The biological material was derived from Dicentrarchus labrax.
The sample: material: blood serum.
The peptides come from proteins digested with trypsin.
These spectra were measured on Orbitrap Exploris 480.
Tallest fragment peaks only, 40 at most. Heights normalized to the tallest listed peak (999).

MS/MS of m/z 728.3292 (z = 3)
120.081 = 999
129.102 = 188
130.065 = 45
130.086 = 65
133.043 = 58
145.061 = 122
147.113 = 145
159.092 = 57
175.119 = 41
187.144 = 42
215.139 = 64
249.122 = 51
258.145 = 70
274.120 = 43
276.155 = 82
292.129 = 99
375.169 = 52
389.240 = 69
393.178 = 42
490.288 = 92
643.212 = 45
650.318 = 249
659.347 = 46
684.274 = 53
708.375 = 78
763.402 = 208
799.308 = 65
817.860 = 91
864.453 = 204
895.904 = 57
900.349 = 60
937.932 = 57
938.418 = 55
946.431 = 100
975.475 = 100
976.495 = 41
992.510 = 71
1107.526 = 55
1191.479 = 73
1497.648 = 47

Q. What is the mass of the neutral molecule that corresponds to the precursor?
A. It comes to 2181.966 Da, via (m/z − 1.00728) × 3.

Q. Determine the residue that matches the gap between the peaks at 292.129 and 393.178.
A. Observed 101.049, residue mass 101.048, matched to threonine (T).

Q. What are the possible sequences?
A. SGFTGVHC[Carbamidomethyl]ETDQTLC[Carbamidomethyl]TLEK 99%

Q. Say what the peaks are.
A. F immonium (120.08), y(1)-H2O (129.10), y(1)-NH3 (130.09), C(cam) immonium (133.04), b(2) (145.06), y(1) (147.11), int TL-CO (187.14), int TL (215.14), int FT (249.12), y(2)-H2O (258.15), b(3)-H2O (274.12), y(2) (276.16), b(3) (292.13), b(4)-H2O (375.17), y(3) (389.24), b(4) (393.18), y(4) (490.29), y(5) (650.32), y(6) (763.40), y(13)(2+) (817.86), y(7) (864.45), y(15)(2+) (895.90), y(16)(2+) (946.43), y(8)-NH3 (975.48), y(8) (992.51), y(9) (1107.53), b(11) (1191.48), y(12) (1497.65)

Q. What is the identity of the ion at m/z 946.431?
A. The m/z 946.431 peak is y(16)(2+), meaning the last 16 residues (TGVHCETDQTLCTLEK), charge 2+.